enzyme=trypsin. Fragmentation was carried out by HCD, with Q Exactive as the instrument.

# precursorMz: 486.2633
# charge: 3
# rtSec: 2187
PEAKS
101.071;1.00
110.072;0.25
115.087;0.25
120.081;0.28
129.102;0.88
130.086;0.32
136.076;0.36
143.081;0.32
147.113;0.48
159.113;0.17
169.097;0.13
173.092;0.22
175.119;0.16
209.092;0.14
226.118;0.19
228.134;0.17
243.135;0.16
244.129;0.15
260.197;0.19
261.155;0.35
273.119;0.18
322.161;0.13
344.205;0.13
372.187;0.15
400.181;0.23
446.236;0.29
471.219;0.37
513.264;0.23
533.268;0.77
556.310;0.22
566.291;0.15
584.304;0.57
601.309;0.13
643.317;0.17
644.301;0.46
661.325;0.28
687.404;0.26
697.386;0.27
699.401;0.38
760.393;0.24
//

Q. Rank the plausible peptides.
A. APSSQLLVQSGQNK (confidence 0.99)

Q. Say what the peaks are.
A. 101.071 Q immonium; 129.102 y1-H2O; 130.086 y1-NH3; 147.113 y1; 169.097 b2; 228.134 a3; 244.129 y2-NH3; 261.155 y2; 273.119 internal QSG; 322.161 y6-H2O(2+); 372.187 y3-NH3; 400.181 internal PSSQ; 446.236 y4; 471.219 b5; 513.264 internal PSSQL; 533.268 y5; 556.310 a6; 566.291 b6-H2O; 584.304 b6; 643.317 y6-H2O; 644.301 y6-NH3; 661.325 y6; 697.386 b7; 760.393 y7